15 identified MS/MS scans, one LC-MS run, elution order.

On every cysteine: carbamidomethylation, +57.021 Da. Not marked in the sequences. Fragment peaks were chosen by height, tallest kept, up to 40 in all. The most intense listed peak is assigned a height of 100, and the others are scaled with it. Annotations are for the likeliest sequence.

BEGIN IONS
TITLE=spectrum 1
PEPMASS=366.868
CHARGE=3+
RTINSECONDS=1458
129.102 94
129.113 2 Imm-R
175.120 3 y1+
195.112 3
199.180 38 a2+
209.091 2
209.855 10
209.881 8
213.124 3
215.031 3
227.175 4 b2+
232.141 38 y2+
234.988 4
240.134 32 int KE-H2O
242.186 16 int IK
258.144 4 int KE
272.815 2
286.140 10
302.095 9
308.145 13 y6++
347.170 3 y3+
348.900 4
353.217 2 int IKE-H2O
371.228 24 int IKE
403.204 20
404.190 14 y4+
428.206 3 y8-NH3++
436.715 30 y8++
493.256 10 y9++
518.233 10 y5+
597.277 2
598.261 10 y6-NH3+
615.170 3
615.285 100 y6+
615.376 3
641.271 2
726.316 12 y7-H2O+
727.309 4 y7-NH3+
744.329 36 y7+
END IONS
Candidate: IIKEPNGN[+0.9840]GR
Match probability: 0.98
Share of listed intensity explained: 69%
Species: Liquorilactobacillus hordei

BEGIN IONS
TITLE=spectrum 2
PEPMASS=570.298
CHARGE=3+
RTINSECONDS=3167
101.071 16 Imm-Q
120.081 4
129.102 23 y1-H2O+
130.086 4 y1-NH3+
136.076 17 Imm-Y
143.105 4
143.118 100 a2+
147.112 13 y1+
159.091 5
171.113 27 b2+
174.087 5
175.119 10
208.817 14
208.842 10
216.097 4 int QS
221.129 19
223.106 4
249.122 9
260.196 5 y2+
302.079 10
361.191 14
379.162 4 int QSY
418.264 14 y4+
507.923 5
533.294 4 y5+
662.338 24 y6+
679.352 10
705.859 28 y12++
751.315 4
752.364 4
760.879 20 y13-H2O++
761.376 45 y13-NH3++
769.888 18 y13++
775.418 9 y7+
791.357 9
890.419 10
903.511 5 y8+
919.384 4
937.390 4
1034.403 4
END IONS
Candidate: AVQSYQEKIEN[+0.9840]GTIK
Match probability: 0.99
Share of listed intensity explained: 70%
Species: Liquorilactobacillus hordei

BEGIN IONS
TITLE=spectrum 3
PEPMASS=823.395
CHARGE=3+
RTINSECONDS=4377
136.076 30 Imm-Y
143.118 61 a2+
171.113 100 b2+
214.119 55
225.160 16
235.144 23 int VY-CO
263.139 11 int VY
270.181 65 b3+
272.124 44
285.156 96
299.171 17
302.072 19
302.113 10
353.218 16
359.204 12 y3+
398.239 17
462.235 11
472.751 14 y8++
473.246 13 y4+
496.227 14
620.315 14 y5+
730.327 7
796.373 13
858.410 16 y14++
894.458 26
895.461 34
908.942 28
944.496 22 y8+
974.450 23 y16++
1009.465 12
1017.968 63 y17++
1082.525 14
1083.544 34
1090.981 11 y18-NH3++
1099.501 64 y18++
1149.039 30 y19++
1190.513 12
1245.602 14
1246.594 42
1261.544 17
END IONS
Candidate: AVVYSMTNEERENPNLFNPSR isolated at M+1
Match probability: 0.99
Share of listed intensity explained: 50%
Species: Liquorilactobacillus hordei

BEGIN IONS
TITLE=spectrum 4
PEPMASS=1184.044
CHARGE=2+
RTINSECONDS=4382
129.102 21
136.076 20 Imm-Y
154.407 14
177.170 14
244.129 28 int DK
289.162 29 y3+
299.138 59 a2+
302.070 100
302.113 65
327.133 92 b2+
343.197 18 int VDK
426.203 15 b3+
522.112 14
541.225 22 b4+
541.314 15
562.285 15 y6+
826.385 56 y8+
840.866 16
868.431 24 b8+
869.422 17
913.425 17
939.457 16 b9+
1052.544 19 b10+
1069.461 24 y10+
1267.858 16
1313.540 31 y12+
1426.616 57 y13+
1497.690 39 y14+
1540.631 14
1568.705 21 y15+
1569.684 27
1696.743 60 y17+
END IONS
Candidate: YYVDKGAAALEDQDYTAMAGGR isolated at M+2
Match probability: 0.99
Share of listed intensity explained: 65%
Species: Liquorilactobacillus hordei

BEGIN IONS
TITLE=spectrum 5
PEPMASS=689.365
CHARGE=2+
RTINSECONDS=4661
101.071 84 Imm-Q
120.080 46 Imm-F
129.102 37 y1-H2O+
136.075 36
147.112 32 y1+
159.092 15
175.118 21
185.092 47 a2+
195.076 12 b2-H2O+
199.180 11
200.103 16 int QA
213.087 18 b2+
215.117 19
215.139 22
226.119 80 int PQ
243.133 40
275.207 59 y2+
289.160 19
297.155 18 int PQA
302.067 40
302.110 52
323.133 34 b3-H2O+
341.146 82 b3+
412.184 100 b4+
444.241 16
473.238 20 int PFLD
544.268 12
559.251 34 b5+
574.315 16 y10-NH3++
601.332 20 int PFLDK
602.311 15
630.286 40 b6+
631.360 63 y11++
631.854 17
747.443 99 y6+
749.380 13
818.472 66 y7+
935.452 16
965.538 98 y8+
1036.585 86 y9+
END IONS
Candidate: DPQAFAPFLDKK isolated at M+1
Match probability: 0.99
Share of listed intensity explained: 77%
Species: Liquorilactobacillus hordei

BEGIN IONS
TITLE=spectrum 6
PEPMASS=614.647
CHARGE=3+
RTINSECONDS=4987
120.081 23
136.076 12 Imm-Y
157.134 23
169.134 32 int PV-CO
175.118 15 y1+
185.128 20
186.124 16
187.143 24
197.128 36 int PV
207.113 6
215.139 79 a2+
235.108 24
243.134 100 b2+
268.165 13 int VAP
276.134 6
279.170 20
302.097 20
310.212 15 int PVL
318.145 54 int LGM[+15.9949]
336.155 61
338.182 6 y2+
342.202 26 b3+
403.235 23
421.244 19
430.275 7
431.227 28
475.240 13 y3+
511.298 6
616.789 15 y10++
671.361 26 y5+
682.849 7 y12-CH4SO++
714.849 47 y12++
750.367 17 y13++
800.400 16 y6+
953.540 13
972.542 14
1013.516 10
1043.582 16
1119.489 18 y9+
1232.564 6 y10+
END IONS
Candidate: IEVAPVLGM[+15.9949]DEPVHYR isolated at M+1
Match probability: 0.99
Share of listed intensity explained: 59%
Species: Liquorilactobacillus hordei

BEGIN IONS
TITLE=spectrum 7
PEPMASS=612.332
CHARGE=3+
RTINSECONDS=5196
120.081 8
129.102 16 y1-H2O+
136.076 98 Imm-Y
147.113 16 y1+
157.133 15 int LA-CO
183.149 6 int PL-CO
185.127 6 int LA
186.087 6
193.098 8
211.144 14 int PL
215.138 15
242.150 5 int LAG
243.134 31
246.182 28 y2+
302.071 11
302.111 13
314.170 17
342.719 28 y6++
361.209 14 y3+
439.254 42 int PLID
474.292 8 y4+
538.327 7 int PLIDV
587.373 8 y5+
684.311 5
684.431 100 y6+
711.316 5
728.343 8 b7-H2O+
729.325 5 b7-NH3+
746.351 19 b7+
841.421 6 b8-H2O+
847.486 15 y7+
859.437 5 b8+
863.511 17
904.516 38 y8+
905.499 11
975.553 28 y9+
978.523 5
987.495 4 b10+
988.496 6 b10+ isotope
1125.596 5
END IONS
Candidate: ESMKNGVLAGYPLIDVK isolated at M+1
Match probability: 0.99
Share of listed intensity explained: 78%
Species: Liquorilactobacillus hordei

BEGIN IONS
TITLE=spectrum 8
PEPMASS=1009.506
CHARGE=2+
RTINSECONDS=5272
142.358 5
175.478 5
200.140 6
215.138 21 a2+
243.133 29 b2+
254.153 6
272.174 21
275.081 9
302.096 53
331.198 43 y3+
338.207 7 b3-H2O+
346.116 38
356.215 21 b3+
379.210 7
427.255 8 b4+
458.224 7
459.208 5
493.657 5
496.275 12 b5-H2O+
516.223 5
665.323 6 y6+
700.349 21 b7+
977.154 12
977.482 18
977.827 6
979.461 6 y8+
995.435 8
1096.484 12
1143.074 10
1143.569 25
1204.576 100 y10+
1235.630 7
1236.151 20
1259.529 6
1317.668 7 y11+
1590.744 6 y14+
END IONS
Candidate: ELLASADIPQWQNGYPSK isolated at M+1
Match probability: 0.90
Share of listed intensity explained: 49%
Species: Liquorilactobacillus hordei

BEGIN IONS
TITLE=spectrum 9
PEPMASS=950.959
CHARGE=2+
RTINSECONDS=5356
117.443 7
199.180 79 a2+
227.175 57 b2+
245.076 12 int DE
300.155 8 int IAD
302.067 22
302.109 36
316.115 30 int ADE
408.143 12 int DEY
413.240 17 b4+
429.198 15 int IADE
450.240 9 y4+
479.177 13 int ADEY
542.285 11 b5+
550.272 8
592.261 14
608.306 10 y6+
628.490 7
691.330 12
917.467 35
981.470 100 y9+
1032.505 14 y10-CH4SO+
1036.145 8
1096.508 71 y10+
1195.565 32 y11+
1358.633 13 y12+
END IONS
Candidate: IIADEYVDPEFGTGM[+15.9949]VK isolated at M+1
Match probability: 0.99
Share of listed intensity explained: 77%
Species: Liquorilactobacillus hordei

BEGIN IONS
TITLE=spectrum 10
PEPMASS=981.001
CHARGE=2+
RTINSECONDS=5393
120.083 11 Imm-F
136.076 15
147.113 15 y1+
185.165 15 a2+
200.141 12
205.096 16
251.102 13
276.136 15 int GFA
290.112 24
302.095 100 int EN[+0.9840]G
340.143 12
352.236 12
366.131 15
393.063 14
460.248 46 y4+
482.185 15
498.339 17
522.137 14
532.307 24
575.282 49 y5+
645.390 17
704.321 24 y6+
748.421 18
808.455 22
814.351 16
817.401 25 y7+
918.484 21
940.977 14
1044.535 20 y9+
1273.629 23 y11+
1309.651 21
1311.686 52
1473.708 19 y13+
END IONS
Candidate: LVGFAAETQNLLEN[+0.9840]GQQK
Match probability: 0.90
Share of listed intensity explained: 48%
Species: Liquorilactobacillus hordei

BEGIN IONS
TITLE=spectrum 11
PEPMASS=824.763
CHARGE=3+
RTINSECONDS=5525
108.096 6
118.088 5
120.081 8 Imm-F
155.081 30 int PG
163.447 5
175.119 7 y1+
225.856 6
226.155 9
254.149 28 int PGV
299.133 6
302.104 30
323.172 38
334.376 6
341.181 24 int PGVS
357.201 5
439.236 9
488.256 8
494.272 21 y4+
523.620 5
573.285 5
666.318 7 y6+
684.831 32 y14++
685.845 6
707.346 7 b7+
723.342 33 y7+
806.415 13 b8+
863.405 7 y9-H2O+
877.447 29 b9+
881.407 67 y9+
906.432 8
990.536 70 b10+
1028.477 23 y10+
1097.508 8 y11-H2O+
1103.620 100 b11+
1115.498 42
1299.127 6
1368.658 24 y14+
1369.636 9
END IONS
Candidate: ALANEAHVAIIPGVSFGTGGDGYVR isolated at M+1
Match probability: 0.99
Share of listed intensity explained: 72%
Species: Liquorilactobacillus hordei

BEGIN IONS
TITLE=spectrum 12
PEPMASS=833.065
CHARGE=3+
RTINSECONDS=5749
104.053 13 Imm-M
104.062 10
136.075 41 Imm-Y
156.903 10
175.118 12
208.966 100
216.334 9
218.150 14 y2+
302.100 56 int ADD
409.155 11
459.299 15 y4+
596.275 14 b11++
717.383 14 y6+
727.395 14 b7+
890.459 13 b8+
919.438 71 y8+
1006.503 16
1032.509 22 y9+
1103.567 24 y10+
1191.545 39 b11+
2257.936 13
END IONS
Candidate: IADKVEAYADDMAALSDEELQAK isolated at M+1
Match probability: 0.90
Share of listed intensity explained: 66%
Species: Liquorilactobacillus hordei

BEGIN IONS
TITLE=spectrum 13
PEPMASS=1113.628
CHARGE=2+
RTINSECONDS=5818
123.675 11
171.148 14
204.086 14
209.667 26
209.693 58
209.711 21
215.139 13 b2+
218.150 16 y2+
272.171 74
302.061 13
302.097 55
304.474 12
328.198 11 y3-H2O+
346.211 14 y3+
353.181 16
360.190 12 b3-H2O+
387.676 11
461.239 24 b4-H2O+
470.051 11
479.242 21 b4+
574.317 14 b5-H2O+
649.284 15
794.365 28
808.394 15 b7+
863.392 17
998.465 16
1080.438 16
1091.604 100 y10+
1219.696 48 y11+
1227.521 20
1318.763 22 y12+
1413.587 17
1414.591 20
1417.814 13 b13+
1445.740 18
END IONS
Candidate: ITYTITDVVKPSVTTFIQAK isolated at M+1
Match probability: 0.90
Share of listed intensity explained: 39%
Species: Liquorilactobacillus hordei

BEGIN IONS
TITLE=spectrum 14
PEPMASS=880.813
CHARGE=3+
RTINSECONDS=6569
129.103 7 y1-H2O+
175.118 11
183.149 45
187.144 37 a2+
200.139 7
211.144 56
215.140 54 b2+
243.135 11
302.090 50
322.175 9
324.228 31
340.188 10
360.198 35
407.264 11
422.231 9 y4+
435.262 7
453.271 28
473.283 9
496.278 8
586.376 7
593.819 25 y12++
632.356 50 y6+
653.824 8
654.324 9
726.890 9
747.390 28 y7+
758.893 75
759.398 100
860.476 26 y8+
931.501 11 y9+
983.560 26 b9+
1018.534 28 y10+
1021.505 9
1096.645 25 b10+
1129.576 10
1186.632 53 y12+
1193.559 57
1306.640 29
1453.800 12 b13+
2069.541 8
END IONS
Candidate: TIAMKPDILLLDEPASALDPISTSK isolated at M+1
Match probability: 0.90
Share of listed intensity explained: 38%

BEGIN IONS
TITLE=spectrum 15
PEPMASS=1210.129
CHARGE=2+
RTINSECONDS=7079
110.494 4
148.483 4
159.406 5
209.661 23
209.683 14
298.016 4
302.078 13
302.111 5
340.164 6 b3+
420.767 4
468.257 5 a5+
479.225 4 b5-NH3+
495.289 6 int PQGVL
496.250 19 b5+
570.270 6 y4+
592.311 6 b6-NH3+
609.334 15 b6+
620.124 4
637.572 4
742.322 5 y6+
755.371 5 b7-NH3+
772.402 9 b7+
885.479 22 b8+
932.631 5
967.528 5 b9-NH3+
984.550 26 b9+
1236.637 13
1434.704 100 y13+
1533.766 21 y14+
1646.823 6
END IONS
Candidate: NPQGVLYLVPTPIGNLGDMTYR isolated at M+1
Match probability: 0.90
Share of listed intensity explained: 71%
Species: Liquorilactobacillus hordei

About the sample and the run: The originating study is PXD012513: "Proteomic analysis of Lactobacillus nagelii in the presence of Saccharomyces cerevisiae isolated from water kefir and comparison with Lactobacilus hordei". The digesting enzyme was trypsin. How were the spectra acquired? On Q Exactive HF, using HCD.